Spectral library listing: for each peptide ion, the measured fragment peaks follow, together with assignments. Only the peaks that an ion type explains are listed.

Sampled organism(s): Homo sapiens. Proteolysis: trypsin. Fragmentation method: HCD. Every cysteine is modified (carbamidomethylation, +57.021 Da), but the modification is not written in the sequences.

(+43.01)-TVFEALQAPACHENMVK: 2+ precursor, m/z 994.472
120.08	243	immonium F
129.10	138	y1-H2O
130.09	107	y1-NH3
147.11	152	y1
226.12	954	b2-H2O
244.13	373	b2
247.14	119	internal VF
249.12	156	internal FE-CO
277.12	547	internal FE
313.19	100	internal ALQ
348.16	484	internal FEA
363.20	107	a3
376.19	239	internal VFE
391.20	735	b3
447.22	115	internal VFEA
491.26	127	y4
520.24	999	b4
591.28	518	b5
595.23	150	internal PACHE
709.27	118	internal PACHEN
757.37	144	y6
917.40	195	y7
1085.49	960	y9
1156.52	397	y10
1267.56	278	y11-NH3
1284.58	132	y11
1397.66	171	y12
1468.70	177	y13
Estimated confidence: 99%

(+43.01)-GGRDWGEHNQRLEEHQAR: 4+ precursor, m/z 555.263
175.12	296	y1
256.14	99	y4²⁺
374.21	253	y3
429.18	688	b4
473.24	514	y11³⁺
550.76	128	parent-H2O⁴⁺
551.01	990	parent-NH3⁴⁺
551.26	999	parent-NH3⁴⁺ 13C
583.81	201	y9²⁺
597.29	404	y14³⁺
597.62	523	y14³⁺ 13C
632.32	149	y10-NH3²⁺
640.32	132	y5
640.83	799	y10²⁺
672.29	181	b6
709.36	381	y11²⁺
784.30	164	b7-NH3
801.33	362	b7
802.38	176	y13²⁺
Estimated confidence: 99%

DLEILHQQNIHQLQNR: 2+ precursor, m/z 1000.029
110.07	342	immonium H
175.12	175	y1
201.12	873	a2
229.12	628	b2
243.13	117	internal LE
251.15	212	internal LH
266.13	231	internal HQ
272.14	98	y2-NH3
289.16	201	y2
358.16	999	b3
379.21	115	internal LHQ
417.22	319	y3
471.25	524	b4
530.31	536	y4
584.33	118	b5
641.34	117	y5-NH3
658.37	449	y5
708.37	127	y11²⁺
721.39	292	b6
778.40	88	y6-NH3
795.43	800	y6
849.45	198	b7
908.51	182	y7
977.52	108	b8
1022.56	404	y8
1091.55	101	b9
1133.59	226	y9-NH3
1150.61	462	y9
1204.64	90	b10
1261.66	216	y10-NH3
1278.67	440	y10
1415.73	420	y11
1528.81	86	y12
1529.83	107	y12 13C
Estimated confidence: 99%